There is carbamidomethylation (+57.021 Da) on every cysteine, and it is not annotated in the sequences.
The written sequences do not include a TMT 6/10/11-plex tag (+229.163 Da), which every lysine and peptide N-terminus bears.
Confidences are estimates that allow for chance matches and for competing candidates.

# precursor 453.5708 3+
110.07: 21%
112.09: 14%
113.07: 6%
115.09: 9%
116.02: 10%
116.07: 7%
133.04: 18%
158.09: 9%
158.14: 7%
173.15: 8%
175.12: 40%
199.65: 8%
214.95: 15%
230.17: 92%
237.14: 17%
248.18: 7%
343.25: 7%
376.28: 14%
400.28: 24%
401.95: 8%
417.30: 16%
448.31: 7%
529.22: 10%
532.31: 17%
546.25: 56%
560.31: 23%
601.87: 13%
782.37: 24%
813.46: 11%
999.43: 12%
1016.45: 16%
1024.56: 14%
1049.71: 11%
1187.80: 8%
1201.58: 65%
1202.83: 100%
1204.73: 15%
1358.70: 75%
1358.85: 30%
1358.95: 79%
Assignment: IGCPRPNCR (very high)
Modified residues: only the fixed ones; Chemical formula: C52[13C]4H96N19[15N]O15S2; Calculated mass: 1357.6910 Da; Intensity explained: 49%; Backbone bonds with an ion: 6 of 8; Source protein: Type 2 phosphatidylinositol 4,5-bisphosphate 4-phosphatase (PIP4P2, Q8N4L2); Protein positions: 114-122; Observed mass: 1357.691 Da; Order not fixed by the main ion series: P4-R5, P6-N7
Fragment assignments:
| m/z | ion |
|---|---|
| 112.09 | R-NH3 immonium |
| 133.04 | C(cam) immonium |
| 158.09 | y1-NH3 |
| 175.12 | y1 |
| 230.17 | intact tag |
| 343.25 | b1 |
| 400.28 | b2 |
| 529.22 | y4-NH3 |
| 532.31 | a3 |
| 546.25 | y4 |
| 560.31 | b3 |
| 782.37 | y6-NH3 |
| 813.46 | b5 |
| 999.43 | y8-NH3 |
| 1016.45 | y8 |
| 1024.56 | b7 |
| 1358.70 | p |

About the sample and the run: Species of origin: Homo sapiens. Recorded for this sample: strain: iPSC line with NKX2-1 GFP and SFTPC tdTomato reporters; material: iPSC-derived alveolar epithelial type 2 cells; genotype: doxycycline-inducible KRAS G12D in AAVS1; extract: whole proteome; tmt mix: doxycycline vs vehicle. The proteins had been digested by trypsin. The instrument used was Q Exactive HF-X. Charge deconvolution was applied to those fragments whose charge was readable.